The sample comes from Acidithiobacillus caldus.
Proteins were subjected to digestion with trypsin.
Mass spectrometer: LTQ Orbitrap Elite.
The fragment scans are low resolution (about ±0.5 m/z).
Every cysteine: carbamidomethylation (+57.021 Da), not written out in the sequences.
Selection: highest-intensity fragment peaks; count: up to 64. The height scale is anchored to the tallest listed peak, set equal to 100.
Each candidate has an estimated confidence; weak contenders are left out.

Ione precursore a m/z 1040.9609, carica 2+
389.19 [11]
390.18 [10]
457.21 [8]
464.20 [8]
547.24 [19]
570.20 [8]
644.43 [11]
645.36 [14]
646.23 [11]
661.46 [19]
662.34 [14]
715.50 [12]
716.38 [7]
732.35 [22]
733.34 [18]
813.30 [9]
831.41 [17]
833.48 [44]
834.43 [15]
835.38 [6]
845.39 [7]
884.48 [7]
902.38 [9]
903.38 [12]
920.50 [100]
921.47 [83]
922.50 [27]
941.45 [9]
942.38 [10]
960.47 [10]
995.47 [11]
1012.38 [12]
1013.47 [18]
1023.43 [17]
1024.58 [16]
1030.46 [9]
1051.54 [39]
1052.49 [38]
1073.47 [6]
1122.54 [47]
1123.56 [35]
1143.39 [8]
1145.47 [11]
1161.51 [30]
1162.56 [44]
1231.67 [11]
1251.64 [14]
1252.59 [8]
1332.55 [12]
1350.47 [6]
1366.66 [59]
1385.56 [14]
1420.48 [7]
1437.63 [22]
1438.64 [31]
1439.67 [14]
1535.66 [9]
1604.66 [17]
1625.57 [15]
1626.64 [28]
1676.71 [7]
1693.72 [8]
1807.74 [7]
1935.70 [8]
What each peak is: y3 +NQK (389.19) | y5 +SA (547.24) | y6 +N (661.46) | y7 +A (732.35) | y8 +T (833.48) | y9 +S (920.50) | y10 +M (1051.54) | y11 +A (1122.54) | y12 +Q(+0.98) (1251.64) | y13 +D (1366.66) | y14 +A (1437.63) | b7 (644.43) | b8 +A (715.50) | b11 +DQ(+0.98)A (1030.46) | b12 +M (1161.51) | y9-H2O (902.38) | y9-NH3 (903.38) | y18-NH3 (1807.74) | b10-H2O (941.45) | b10-NH3 (942.38) | b11-H2O (1012.38) | b11-NH3 (1013.47) | b12-H2O (1143.39) | b14-NH3 (1332.55) | b17-NH3 (1604.66) | b9-NH3 or y16^2 (813.30) | b8 13C (716.38) | y8 13C (834.43) | y11 13C (1123.56) | y12 13C (1252.59)
Peptide call: ANAAQSTADQ(+0.98)AMSTANSANQK
Confidence: 95%
Elemental formula: C80H133N27O36S
Monoisotopic mass: 2079.9127 Da
Precursor mass error: -2.6 ppm
Cleavages seen: 11 of 20
From protein: Lipoprotein (BAE27_07900, A0A1E7YZ59)
Organism: Acidithiobacillus caldus
Observed mass: 2079.907 Da